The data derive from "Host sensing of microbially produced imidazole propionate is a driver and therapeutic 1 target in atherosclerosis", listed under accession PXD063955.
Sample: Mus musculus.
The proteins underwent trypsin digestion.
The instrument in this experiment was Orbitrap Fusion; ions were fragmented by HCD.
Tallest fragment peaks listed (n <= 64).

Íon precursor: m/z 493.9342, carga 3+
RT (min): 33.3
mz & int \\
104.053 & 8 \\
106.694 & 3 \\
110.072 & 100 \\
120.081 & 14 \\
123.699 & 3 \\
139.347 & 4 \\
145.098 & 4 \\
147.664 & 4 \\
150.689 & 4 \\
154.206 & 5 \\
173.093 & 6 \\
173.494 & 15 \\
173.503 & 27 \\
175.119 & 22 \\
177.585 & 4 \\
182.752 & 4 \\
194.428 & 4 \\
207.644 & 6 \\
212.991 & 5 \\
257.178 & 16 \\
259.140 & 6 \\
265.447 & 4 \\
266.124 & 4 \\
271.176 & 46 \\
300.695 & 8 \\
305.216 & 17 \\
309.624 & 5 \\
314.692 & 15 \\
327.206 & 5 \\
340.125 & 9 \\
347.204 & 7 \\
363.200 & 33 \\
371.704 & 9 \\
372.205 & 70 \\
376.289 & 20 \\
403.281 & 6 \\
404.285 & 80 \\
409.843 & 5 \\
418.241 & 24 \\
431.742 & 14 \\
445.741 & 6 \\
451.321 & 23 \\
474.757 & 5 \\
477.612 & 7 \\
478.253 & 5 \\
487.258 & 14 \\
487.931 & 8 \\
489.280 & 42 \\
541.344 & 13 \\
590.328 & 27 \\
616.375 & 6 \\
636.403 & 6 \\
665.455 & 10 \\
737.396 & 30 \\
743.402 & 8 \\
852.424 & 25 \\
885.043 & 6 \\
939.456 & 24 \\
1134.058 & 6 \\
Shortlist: {"(tmtpro)-VHSDFTAAATR": "almost certain"}
Molecular formula: C58[13C]7H103N17[15N]2O20
Theoretical neutral mass: 1478.7802 Da
Precursor error: +0.4 ppm
Intensity explained: 73%
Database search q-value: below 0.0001
Protein: Clustered mitochondria protein homolog (Cluh, Q5SW19)
Location: 385-395
Organism: Mus musculus
Neutral mass: 1478.781 Da
Residues whose order the peaks leave open: A9-T10
Peak labels: 110.072 imm(H), 404.285 b1, 372.205 b4^2+, 271.176 b2^2+, 489.280 y5, 363.200 b4-H2O^2+, 737.396 y7, 590.328 y6, 852.424 y8, 939.456 y9, 418.241 y4, 175.119 y1, 376.289 a1, 305.216 whole tag, 314.692 b3^2+, 487.258 b6-H2O^2+, 120.081 imm(F), 541.344 b2, 340.125 HSD internal, 743.402 b4, 487.931 p-H2O^3+, 347.204 y3, 259.140 y2-NH3, 173.093 TA internal, 445.741 b5^2+, 145.098 TA-CO internal